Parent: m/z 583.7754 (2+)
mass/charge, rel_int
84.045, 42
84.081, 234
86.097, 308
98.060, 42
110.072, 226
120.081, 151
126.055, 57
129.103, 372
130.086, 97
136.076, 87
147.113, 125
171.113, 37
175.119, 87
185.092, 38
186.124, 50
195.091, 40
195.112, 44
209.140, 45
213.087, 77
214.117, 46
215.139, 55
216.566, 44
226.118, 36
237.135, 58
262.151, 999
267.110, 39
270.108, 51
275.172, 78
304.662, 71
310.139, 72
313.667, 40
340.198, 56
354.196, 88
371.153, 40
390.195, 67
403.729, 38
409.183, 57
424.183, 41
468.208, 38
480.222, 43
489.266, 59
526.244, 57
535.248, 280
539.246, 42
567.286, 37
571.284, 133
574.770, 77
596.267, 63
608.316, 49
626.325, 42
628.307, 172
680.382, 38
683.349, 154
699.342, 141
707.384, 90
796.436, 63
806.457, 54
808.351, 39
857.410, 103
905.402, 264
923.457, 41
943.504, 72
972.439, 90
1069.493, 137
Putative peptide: PPDGTAGPPDSR
Confidence: confident, 99%
Formula: C48H75N15O19
Monoisotopic mass: 1165.5364 Da
Cleavages seen: 8 of 11
Specificity: one end was not made by the enzyme
Marked peaks: 175.119 y1; 185.092 internal-PD-CO; 195.112 b2; 213.087 internal-PD; 226.118 internal-AGP; 262.151 y2; 270.108 internal-PDG; 310.139 b3; 468.208 b5; 526.244 y11-H2O++; 535.248 y11++; 539.246 b6; 571.284 y5; 574.770 p-H2O++; 596.267 b7; 628.307 y6; 699.342 y7; 857.410 y9; 905.402 b10; 972.439 y10; 1069.493 y11

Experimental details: The sample was prepared from Mus musculus. Conditions of this sample: strain: NRAS-mutated mouse melanoma cells; material: cultured melanoma cells; medium: HAM F-12 with 10% fetal bovine serum; extract: anti-ARAF immunoprecipitation, on-bead tryptic digest. The digestion used trypsin. Acquired on Q Exactive HF-X with HCD.